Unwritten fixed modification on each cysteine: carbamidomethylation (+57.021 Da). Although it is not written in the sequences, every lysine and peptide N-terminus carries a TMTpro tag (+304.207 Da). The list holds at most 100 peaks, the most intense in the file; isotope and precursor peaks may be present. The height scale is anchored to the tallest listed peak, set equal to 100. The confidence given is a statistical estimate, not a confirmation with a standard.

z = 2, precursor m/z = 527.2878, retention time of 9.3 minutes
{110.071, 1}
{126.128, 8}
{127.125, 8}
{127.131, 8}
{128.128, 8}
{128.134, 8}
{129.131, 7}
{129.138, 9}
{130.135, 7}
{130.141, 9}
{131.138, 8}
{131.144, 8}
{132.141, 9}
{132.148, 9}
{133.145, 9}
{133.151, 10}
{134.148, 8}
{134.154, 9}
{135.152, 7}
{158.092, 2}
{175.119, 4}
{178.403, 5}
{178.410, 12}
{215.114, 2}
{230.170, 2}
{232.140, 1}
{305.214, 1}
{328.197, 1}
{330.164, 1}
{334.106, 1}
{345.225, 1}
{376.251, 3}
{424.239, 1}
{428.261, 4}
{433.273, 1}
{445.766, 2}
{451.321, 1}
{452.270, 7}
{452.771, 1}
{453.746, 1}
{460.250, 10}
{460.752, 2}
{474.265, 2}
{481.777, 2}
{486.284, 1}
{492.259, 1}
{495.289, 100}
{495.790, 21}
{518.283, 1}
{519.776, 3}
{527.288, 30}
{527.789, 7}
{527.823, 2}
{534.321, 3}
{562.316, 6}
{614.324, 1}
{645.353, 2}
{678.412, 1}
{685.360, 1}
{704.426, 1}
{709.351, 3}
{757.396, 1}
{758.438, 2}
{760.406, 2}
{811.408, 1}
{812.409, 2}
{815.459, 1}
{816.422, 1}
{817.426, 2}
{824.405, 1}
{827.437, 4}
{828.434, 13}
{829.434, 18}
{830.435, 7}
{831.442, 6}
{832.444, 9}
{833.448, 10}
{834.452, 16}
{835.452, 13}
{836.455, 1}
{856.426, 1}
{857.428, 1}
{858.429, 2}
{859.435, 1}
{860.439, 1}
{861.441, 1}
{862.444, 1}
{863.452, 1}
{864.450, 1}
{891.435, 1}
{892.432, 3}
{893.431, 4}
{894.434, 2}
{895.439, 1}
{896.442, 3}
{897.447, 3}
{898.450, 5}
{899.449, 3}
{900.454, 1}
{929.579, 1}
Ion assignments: 175.119 [y1 +R], 232.140 [y2 +G], 345.225 [y3 +L], 492.259 [y4 +M[+15.9949]], 376.251 [b1 +A], 433.273 [b2 +G], 562.316 [b3 +E], 709.351 [b4 +M[+15.9949]], 158.092 [y1-NH3], 215.114 [y2-NH3], 328.197 [y3-NH3], 428.261 [y4-CH4SO], 614.324 [y6-CH4SO], 645.353 [b4-CH4SO], 758.438 [b5-CH4SO], 815.459 [b6-CH4SO], 861.441 [b6-H2O], 534.321 [a3], 495.289 [precursor-CH4SO++], 518.283 [precursor-H2O++], 527.288 [precursor++], 305.214 [cleaved tag], 126.128 [reporter ion], 127.125 [reporter ion], 127.131 [reporter ion], 128.128 [reporter ion], 128.134 [reporter ion], 129.131 [reporter ion], 129.138 [reporter ion], 130.135 [reporter ion], 130.141 [reporter ion], 131.138 [reporter ion], 131.144 [reporter ion], 132.141 [reporter ion], 132.148 [reporter ion], 133.145 [reporter ion], 133.151 [reporter ion], 134.148 [reporter ion], 134.154 [reporter ion], 135.152 [reporter ion], 495.790 [precursor-CH4SO++ 13C], 527.789 [precursor++ 13C], 862.444 [b6-H2O 13C]
Rank 1: AGEM[+15.9949]LGR (probable)
Calculated mass: 1052.5609 Da | Mass error: +0.1 ppm | Matched intensity: 64% | Cleavages seen: 6 of 6 | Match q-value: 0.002 | Protein: N-acetyl-D-glucosamine kinase (NAGK, Q9UJ70) | Residues the ladder does not order: none

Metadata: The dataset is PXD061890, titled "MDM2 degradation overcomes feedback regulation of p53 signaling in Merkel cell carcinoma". Sample: Homo sapiens. The proteins were cleaved with trypsin. Setup: Orbitrap Fusion Lumos, HCD.